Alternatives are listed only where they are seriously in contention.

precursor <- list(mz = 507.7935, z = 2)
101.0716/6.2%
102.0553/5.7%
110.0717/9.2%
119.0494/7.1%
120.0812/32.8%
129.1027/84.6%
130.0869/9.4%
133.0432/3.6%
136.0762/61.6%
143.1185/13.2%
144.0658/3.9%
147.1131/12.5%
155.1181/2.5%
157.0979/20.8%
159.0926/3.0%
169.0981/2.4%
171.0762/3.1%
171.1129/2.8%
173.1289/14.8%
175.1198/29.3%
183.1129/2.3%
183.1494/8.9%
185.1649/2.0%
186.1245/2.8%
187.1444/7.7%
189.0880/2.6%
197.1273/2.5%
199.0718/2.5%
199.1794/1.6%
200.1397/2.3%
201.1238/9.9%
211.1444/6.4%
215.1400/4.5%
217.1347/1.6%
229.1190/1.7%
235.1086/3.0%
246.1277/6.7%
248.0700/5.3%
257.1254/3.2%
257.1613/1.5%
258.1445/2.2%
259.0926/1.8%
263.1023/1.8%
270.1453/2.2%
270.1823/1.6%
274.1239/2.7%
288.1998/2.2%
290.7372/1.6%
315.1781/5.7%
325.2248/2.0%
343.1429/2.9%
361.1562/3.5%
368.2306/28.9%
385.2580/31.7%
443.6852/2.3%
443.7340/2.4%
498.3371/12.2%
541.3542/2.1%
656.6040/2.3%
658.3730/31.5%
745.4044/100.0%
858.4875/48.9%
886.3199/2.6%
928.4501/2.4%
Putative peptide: GVLSC[+57.0215]LPLR
Est. probability: 99%
PTMs: carbamidomethylation on C5
Theoretical neutral mass: 1013.5692 Da
Intensity explained: 65%
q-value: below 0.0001
From protein: RNA polymerase sigma factor RpoD (rpoD, A0AA87NSL8)
Residues: 540-548
Neutral mass: 1013.572 Da
Stretches of unproven order: G1-V2, P7-L8
Annotation:
a2	129.1027
Imm-C(cam)	133.0432
b2	157.0979
int LS-CO	173.1289
y1	175.1198
int LS-H2O	183.1129
int LP-CO	183.1494
int LS	201.1238
int LP	211.1444
int C[+57.0215]L-CO	246.1277
int SC[+57.0215]	248.0700
b3	270.1823
int C[+57.0215]L	274.1239
int LSC[+57.0215]-H2O	343.1429
int LSC[+57.0215]	361.1562
y3-NH3	368.2306
y3	385.2580
y4	498.3371
y5	658.3730
y6	745.4044
y7	858.4875

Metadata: Sample conditions: material: cell pellet. Protease for the digest: trypsin. Measurements were performed with Q Exactive as the instrument.